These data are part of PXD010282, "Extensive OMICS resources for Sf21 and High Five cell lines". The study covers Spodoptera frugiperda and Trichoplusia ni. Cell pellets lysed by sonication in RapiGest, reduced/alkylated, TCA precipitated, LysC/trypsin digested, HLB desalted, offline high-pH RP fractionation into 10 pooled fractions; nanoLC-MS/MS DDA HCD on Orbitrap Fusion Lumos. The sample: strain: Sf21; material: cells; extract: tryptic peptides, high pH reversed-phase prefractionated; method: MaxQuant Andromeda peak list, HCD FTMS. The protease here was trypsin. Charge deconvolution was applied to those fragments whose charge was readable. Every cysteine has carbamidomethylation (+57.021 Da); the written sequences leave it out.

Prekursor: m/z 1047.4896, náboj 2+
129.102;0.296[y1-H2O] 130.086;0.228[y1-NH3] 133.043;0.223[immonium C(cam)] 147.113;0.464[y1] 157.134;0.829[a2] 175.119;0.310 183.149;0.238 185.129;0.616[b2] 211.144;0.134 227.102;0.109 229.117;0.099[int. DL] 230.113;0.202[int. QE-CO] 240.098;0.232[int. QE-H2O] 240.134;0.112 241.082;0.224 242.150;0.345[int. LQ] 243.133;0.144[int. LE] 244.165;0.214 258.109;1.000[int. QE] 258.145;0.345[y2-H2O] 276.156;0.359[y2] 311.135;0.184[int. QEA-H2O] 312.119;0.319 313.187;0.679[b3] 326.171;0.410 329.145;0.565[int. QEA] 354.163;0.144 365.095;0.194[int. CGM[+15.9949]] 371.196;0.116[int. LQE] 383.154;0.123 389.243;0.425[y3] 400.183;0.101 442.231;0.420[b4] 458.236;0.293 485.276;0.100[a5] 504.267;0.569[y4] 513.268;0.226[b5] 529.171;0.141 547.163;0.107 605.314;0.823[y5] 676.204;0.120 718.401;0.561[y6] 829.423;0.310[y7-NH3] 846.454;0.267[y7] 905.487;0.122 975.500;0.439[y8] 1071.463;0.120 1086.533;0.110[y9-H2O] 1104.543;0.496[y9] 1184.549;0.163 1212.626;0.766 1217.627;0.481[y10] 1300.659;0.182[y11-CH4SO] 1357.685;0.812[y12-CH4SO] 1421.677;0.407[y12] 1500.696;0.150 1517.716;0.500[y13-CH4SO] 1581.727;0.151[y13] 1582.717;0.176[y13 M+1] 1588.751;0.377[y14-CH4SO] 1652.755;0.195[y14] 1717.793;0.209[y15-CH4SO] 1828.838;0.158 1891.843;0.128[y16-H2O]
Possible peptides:
#1 ALQEACGM[+15.9949]LEEQLTDLEK | firm
PTMs: oxidation on M8; Formula: C86H144N22O34S2; Explained intensity: 77%; Backbone bonds with an ion: 15 of 17; Observed mass: 2092.965 Da